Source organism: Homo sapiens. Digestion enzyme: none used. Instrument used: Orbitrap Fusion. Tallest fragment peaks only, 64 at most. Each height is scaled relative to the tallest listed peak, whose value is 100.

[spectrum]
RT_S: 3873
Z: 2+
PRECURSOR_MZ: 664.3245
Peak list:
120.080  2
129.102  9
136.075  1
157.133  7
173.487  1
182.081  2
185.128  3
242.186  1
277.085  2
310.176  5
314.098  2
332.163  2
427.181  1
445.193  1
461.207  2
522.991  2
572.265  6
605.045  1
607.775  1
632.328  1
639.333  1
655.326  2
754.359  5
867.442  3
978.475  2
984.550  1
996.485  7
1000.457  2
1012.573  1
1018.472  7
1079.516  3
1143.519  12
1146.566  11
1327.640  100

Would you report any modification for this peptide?
Yep: oxidation on M3.

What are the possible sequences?
#1 AIM(+15.99)ELDDTLKY 99%

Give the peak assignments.
136.075: Imm-Y
157.133: a2
182.081: y1
185.128: b2
310.176: y2
332.163: b3
445.193: internal-LDDT
461.207: b4
572.265: y9^2
632.328: precursor-CH4SO^2
639.333: y5
754.359: y6
867.442: y7
978.475: y8-H2O
996.485: y8
1000.457: b9-H2O
1018.472: b9
1079.516: y9-CH4SO
1143.519: y9
1146.566: b10
1327.640: precursor

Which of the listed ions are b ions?
b2, b3, b4, b9 and b10.

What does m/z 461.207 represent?
The signal at m/z 461.207 is annotated b4: the first 4 residues (AIME), charge 1+.

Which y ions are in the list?
y1, y2, y5, y6, y7, y8 and y9.

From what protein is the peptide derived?
Serine/threonine-protein phosphatase 2A catalytic subunit alpha isoform (PPP2CA, P67775), residues 274 to 284; the same sequence is also encoded elsewhere (other genes: 1).